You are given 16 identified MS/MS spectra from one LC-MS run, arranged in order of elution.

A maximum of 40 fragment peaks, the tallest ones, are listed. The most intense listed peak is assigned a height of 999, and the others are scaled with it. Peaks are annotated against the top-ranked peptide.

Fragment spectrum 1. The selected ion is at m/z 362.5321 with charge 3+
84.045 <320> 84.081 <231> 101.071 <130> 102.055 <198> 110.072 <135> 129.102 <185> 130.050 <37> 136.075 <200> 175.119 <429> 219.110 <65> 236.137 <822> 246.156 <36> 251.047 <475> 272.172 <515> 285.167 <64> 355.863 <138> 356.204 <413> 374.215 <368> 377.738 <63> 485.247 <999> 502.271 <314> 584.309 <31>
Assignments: 485.25 b4 | 175.12 y1 | 356.20 b3 | 374.22 y3 | 84.05 imm E-H2O | 502.27 y4 | 102.06 imm E | 101.07 imm Q | 285.17 b2 | 246.16 y2 | 584.31 b5
Best candidate: RQAEVQQAR
Chance of being right: 99%

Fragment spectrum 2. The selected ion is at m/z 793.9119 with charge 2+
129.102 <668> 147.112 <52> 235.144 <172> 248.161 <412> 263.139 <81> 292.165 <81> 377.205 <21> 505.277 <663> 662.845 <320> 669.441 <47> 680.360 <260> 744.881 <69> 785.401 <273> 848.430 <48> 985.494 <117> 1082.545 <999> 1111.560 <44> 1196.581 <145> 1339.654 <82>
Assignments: 1082.55 y10 | 129.10 y1-H2O | 505.28 b4 | 248.16 y2 | 662.85 y12(2+) | 785.40 prec-NH3(2+) | 235.14 a2 | 1196.58 y11 | 985.49 y9 | 1339.65 b12 | 292.17 int(YK) | 263.14 b2 | 147.11 y1 | 848.43 y8 | 1111.56 b10 | 377.21 y3
Best candidate: VYKNPHSGEVVETK
Chance of being right: 99%

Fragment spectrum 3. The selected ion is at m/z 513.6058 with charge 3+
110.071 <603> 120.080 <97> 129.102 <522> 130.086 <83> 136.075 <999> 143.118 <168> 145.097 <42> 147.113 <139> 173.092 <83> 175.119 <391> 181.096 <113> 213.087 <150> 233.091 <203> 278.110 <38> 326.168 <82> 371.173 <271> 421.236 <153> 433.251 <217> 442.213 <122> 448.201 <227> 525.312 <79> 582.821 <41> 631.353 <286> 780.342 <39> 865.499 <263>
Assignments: 136.08 imm Y | 110.07 imm H | 175.12 y1 | 631.35 y11(2+) | 865.50 y7 | 433.25 y7(2+) | 421.24 y11(3+) | 213.09 int(PD) | 326.17 int(PDI) | 525.31 y9(2+) | 582.82 y10(2+) | 278.11 b2
Best candidate: YNPDIAPTKVHQR
Chance of being right: 90%

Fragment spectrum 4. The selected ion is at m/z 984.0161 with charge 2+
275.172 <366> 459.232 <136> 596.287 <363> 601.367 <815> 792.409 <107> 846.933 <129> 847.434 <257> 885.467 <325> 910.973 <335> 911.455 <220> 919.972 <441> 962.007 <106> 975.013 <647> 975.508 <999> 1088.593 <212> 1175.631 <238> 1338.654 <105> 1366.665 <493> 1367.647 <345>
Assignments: 975.51 prec-NH3(2+) | 601.37 y6 | 975.01 prec-H2O(2+) | 1366.67 b13 | 275.17 y3 | 596.29 b6 | 910.97 b18(2+) | 847.43 b16(2+) M+1 | 1175.63 y11 | 1088.59 y10 | 459.23 b5 | 846.93 b16(2+) | 792.41 b8
Best candidate: TSGGRHPVSPWGFPTKGAK
Chance of being right: 90%

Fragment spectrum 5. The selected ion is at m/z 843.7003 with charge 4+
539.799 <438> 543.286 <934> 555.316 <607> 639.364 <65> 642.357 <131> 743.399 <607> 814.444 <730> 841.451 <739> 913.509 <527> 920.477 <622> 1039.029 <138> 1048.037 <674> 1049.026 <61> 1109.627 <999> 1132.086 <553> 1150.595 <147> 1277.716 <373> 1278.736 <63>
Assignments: 1109.63 y11 | 543.29 y5 | 841.45 b9 | 814.44 y8 | 1048.04 b23(2+) | 920.48 b20(2+) | 555.32 y11(2+) | 743.40 y7 | 1132.09 b25(2+) | 913.51 y9 | 1277.72 y13 | 1039.03 b23-H2O(2+) | 642.36 y6 | 639.36 y13(2+)
Best candidate: RPVGSTATAPASTSKPATSAPSAPAPVVATVPAAER
Chance of being right: 90%

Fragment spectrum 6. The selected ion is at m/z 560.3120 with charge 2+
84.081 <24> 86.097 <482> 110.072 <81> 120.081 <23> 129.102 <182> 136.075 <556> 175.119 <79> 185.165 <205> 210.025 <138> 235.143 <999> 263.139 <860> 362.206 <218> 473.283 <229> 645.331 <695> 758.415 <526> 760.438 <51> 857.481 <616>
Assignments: 235.14 a2 | 263.14 b2 | 645.33 y6 | 857.48 y8 | 136.08 imm Y | 758.42 y7 | 86.10 imm L/I | 473.28 y4 | 362.21 b3 | 175.12 y1
Best candidate: YVVIGDGQLR
Chance of being right: 99%

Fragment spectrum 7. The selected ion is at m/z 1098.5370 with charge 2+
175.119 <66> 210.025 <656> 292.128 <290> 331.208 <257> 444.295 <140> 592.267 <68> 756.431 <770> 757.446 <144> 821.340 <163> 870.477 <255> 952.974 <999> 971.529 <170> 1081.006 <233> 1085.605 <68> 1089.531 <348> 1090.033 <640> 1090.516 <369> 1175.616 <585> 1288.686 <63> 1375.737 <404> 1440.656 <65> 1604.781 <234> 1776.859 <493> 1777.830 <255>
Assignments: 952.97 y18(2+) | 756.43 y7 | 1090.03 prec-NH3(2+) | 1175.62 y11 | 1776.86 y17 | 1375.74 y13 | 1089.53 prec-H2O(2+) | 292.13 b2 | 331.21 y3 | 870.48 y8 | 1604.78 y15 | 971.53 y9 | 821.34 b7 | 444.30 y4 | 592.27 b5 | 175.12 y1 | 1440.66 b13 | 1288.69 y12
Best candidate: YQKGDNDSLGFTNPSQLGVR
Chance of being right: 99%

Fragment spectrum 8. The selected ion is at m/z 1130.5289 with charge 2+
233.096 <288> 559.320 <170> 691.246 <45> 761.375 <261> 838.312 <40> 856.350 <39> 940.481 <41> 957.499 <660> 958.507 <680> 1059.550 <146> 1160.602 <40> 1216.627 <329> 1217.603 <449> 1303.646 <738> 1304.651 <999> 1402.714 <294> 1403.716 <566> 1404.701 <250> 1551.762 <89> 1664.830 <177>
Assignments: 1304.65 y13 M+1 | 1303.65 y13 | 958.51 y9 M+1 | 957.50 y9 | 1216.63 y12 | 1402.71 y14 | 233.10 b2 | 761.38 y7 | 559.32 y5 | 940.48 y9-NH3
Best candidate: TMM(+15.99)TETFVSGTTPVSDNANLK
Chance of being right: 85%

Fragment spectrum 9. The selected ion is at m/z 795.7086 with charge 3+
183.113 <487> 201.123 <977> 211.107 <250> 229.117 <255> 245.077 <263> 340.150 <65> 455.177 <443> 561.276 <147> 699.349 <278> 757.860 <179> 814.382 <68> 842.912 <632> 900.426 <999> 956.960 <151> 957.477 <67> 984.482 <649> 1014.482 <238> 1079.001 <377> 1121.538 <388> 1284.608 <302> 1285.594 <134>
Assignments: 900.43 y16(2+) | 201.12 a2 | 984.48 y9 | 842.91 y15(2+) | 455.18 b4-H2O | 1121.54 y10 | 1079.00 y19(2+) | 1284.61 y11 | 699.35 y6 | 245.08 int(ED) | 229.12 b2 | 211.11 b2-H2O | 1014.48 y18(2+) | 757.86 y13(2+) | 956.96 y17(2+) | 561.28 y10(2+) | 814.38 y7 | 340.15 b3-H2O
Best candidate: EVEDIDGLMVYHGLDGQNQPR
Chance of being right: 99%

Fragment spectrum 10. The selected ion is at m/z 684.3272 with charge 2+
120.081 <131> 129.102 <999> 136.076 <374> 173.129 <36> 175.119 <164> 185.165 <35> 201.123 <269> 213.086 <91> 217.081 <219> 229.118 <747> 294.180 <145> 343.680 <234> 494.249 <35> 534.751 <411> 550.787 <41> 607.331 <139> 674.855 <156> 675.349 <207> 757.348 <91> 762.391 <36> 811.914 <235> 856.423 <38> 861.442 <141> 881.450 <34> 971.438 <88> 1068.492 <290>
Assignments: 129.10 y1-H2O | 229.12 b2 | 534.75 y9(2+) | 1068.49 y9 | 201.12 a2 | 294.18 y2 | 120.08 imm F | 757.35 y6 | 213.09 int(PD) | 971.44 y8 | 856.42 y7
Best candidate: LDAPDVNFSDFK
Chance of being right: 99%

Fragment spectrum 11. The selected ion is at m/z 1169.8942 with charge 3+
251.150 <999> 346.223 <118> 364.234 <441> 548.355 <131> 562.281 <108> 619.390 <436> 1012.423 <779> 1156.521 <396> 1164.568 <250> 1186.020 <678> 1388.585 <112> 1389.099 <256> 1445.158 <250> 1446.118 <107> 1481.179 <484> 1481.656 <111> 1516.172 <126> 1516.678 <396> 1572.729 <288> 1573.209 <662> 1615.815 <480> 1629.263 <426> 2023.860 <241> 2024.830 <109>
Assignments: 251.15 b2 | 1012.42 y17(2+) | 1186.02 y20(2+) | 364.23 b3 | 619.39 b6 | 1629.26 y28(2+) | 1156.52 y10 | 1516.68 y26(2+) M+1 | 1572.73 y27(2+) | 1445.16 y24(2+) | 2023.86 y17 | 548.36 b5 | 1516.17 y26(2+) | 346.22 b3-H2O | 1388.59 y23(2+) | 562.28 y4
Best candidate: HLILAAIEEFPHIPVC(+57.02)MHQDHGTSPDVC(+57.02)QR
Chance of being right: 90%

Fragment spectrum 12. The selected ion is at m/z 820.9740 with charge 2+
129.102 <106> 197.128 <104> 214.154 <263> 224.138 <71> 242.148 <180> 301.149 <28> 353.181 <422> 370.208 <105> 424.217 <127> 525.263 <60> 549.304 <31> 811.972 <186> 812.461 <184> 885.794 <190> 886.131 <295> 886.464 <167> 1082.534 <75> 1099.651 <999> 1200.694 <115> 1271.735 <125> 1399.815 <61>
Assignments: 1099.65 y11 | 353.18 b3-NH3 | 214.15 a2 | 811.97 prec-H2O(2+) | 812.46 prec-NH3(2+) | 242.15 b2 | 424.22 b4-NH3 | 1271.74 y13 | 1200.69 y12 | 129.10 y1-H2O | 370.21 b3 | 224.14 b2-H2O | 525.26 b5-NH3 | 549.30 y5 | 301.15 int(QAT)
Best candidate: QLQATPGLAVIMLSAK
Chance of being right: 90%

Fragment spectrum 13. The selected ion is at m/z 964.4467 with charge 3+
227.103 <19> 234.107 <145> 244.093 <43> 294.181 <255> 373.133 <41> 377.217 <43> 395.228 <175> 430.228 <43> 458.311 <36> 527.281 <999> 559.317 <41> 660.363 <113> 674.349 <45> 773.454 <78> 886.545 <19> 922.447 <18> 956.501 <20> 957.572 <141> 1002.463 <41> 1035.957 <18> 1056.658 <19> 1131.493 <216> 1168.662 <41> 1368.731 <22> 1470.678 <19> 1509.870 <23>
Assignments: 527.28 y6 | 294.18 int(PPV) | 1131.49 b9 | 395.23 int(PPVT) | 234.11 y3 | 674.35 y7 | 244.09 b2 | 430.23 y5 | 1002.46 b8 | 373.13 b3 | 1470.68 b12 | 227.10 int(EP) | 1035.96 b18(2+)
Best candidate: NEELC(+57.02)KLDEPLEEGDEVAFFPPVTGG
Chance of being right: 90%

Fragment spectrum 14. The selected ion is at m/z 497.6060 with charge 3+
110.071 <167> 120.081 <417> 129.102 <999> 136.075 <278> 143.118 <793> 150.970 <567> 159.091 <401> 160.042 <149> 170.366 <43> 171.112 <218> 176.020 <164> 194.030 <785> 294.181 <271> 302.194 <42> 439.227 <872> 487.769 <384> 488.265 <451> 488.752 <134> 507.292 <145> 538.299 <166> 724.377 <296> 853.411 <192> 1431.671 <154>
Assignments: 439.23 y3 | 143.12 a2 | 159.09 imm W | 724.38 y5 | 136.08 imm Y | 171.11 b2 | 853.41 y6 | 538.30 y4 | 507.29 b6-H2O
Best candidate: GLGPSLIEWVTYR
Chance of being right: 90%

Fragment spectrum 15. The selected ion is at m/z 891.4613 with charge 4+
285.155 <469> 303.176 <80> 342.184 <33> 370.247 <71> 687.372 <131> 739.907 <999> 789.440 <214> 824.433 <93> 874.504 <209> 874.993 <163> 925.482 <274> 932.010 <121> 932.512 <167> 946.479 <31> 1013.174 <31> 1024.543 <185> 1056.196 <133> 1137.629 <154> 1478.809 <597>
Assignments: 739.91 y13(2+) | 1478.81 y13 | 285.16 b3 | 925.48 y8 | 789.44 y14(2+) | 874.50 y16(2+) | 1024.54 y9 | 932.51 y17(2+) M+1 | 1137.63 y10 | 687.37 y6 | 932.01 y17(2+) | 824.43 y7 | 303.18 y2 | 342.18 y9(3+)
Best candidate: GINIESIMQKEAEEQDGLVPMILVTHGVVEQR
Chance of being right: 90%

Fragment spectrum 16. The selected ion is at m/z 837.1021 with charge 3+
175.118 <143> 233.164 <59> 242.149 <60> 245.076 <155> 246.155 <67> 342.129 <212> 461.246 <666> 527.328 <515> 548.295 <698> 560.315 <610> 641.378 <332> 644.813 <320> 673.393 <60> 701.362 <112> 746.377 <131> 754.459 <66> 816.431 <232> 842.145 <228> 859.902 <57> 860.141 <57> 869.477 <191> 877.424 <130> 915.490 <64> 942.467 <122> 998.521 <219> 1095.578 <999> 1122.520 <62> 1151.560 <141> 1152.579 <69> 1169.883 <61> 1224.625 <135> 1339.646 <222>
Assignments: 1095.58 y10 | 548.30 y10(2+) | 527.33 y5 | 641.38 y6 | 816.43 b8 | 1339.65 y12 | 998.52 y9 | 342.13 int(DEP) | 869.48 y8 | 245.08 int(DE) | 175.12 y1 | 1224.63 y11 | 246.16 y2 | 754.46 y7 | 915.49 b9 | 242.15 int(AAV) | 233.16 a2
Best candidate: LFDAAVQAVAALDEPEDLNPLAAR
Chance of being right: 99%

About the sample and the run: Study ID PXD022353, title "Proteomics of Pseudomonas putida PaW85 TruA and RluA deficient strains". Sampled organism(s): Pseudomonas putida KT2440. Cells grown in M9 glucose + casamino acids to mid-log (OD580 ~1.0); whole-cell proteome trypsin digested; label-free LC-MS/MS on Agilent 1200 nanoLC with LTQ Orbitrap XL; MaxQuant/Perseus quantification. Recorded for this sample: strain: PaW85 (KT2440 isogenic); material: whole cells; genotype: truA deletion; medium: M9 glucose + casamino acids; time: mid-log phase. Proteolysis was carried out with trypsin. MS instrument: LTQ Orbitrap XL.